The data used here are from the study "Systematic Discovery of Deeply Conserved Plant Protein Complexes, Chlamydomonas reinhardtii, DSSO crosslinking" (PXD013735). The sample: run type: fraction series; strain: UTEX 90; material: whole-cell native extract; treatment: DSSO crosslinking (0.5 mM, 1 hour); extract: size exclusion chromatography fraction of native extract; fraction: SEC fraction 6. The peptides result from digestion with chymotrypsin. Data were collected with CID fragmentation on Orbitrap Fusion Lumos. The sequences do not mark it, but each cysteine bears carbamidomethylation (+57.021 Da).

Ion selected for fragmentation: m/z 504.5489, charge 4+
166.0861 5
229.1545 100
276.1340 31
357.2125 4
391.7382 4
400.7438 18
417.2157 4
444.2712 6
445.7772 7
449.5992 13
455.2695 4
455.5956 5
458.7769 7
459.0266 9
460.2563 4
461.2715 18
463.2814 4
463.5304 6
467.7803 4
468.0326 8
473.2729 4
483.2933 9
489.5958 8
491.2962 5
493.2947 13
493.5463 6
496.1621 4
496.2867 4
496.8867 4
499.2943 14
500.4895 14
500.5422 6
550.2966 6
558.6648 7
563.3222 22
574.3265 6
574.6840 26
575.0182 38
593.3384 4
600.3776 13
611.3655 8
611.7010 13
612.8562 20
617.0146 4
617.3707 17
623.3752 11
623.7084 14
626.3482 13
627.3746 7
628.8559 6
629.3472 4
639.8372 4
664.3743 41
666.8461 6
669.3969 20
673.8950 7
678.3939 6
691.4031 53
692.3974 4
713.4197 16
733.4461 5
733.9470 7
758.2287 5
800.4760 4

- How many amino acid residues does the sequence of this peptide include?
  17 residues in total.

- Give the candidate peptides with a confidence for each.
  {"VLERGARLTEVLKQKQF": "high"}

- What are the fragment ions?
  - y1, 166.0861
- y2-18, 276.1340
- b7^2, 391.7382
- y7^2, 445.7772
- y4, 550.2966
- y14^3, 558.6648
- b10^2, 563.3222
- b15^3, 574.6840
- b15^3 isotope, 575.0182
- b11^2, 612.8562
- b12^2, 669.3969
- y5, 678.3939
- b13^2, 733.4461
- b13^2 isotope, 733.9470

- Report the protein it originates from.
  ATP synthase subunit alpha (atpA, Q96550), residues 480 to 496.

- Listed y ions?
  y1, y4, y5, y7 and y14.

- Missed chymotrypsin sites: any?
  3 (after L2, L8 and L12).

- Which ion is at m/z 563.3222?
  The m/z 563.3222 peak is b10^2, meaning the first 10 residues (VLERGARLTE), charge 2+.